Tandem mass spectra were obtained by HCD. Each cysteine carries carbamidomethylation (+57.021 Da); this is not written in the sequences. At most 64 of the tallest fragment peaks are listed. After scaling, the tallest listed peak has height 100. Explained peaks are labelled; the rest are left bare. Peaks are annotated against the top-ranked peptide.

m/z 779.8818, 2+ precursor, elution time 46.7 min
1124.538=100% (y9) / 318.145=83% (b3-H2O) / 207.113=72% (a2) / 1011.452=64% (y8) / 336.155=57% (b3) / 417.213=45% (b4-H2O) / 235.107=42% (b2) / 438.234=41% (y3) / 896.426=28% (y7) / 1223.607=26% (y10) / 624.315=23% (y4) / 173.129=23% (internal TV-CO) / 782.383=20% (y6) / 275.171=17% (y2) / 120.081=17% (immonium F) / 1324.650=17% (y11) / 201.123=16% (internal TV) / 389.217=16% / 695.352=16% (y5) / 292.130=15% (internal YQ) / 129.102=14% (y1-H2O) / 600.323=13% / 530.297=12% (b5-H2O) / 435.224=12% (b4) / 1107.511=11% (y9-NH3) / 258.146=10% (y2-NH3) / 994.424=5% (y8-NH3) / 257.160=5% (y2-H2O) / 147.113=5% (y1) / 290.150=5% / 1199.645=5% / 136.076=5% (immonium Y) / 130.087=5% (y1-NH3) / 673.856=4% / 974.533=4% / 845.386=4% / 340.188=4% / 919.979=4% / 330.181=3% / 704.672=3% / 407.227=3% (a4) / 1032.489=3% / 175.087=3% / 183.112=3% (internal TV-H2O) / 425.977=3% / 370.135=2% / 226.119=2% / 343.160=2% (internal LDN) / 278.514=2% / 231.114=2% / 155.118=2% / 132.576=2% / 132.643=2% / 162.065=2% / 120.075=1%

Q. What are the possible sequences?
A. SFTVLDNSAWYQK (secure, 99%)

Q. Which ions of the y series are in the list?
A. y1, y2, y3, y4, y5, y6, y7, y8, y9, y10 and y11.

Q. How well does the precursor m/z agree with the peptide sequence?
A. Computed m/z 779.8805, giving +1.7 ppm error.

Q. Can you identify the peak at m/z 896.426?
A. It is y7 at m/z 896.426: the last 7 residues (NSAWYQK), charge 1+.